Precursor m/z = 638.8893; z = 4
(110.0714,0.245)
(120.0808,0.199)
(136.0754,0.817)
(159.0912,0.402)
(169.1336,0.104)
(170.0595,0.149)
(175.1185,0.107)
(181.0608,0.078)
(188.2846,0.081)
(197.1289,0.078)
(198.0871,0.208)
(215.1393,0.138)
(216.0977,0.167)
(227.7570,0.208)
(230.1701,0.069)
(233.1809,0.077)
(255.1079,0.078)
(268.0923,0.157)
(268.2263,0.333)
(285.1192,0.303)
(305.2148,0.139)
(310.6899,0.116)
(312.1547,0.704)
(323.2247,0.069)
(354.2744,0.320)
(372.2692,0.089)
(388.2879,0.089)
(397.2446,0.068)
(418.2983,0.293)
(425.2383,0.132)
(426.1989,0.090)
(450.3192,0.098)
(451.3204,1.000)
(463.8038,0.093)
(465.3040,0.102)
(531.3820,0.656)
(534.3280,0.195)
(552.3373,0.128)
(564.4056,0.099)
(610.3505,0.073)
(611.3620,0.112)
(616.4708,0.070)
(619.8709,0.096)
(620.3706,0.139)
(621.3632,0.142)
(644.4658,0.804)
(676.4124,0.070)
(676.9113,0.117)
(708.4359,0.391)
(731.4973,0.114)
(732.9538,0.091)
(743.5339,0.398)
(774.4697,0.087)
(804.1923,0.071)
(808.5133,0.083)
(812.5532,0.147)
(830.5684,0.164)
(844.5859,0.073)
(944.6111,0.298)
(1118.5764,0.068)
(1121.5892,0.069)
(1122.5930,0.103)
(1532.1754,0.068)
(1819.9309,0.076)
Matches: {"[+304.2071]-LLIVSNPVDILTYVAWK[+304.2071]": "likely", "[+304.2071]-LIIVSNPVDILTYVAWK[+304.2071]": "unlikely"}
Mass alone cannot separate the I and L versions.
What each peak is, taking the likeliest candidate: imm Y = 136.0754, imm W = 159.0912, PV-CO internal = 169.1336, PV internal = 197.1289, LT internal = 215.1393, intact tag = 305.2148, y(2)-NH3 2+ = 310.6899, PVD internal = 312.1547, b(1) = 418.2983, PVDI internal = 425.2383, NPVD internal = 426.1989, y(1) = 451.3204, b(2) = 531.3820, a(3) = 616.4708, y(2)-NH3 = 620.3706, b(3) = 644.4658, y(3) = 708.4359, b(4) = 743.5339, b(5)-H2O = 812.5532, b(5) = 830.5684, b(6) = 944.6111

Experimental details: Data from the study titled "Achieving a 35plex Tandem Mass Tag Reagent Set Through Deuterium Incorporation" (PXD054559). The sample originates from Homo sapiens. Cell lysis in 8 M urea/EPPS, reduction (TCEP), alkylation (iodoacetamide), chloroform-methanol precipitation, Lys-C/trypsin digestion, TMTpro/TMTproD labelling with bridge channel, pooling, Sep-Pak desalting; Orbitrap Exploris 480 / Eclipse LC-MS/MS. Conditions of this sample: material: cells. Digestion of the proteins employed trypsin. Fragmentation technique: HCD.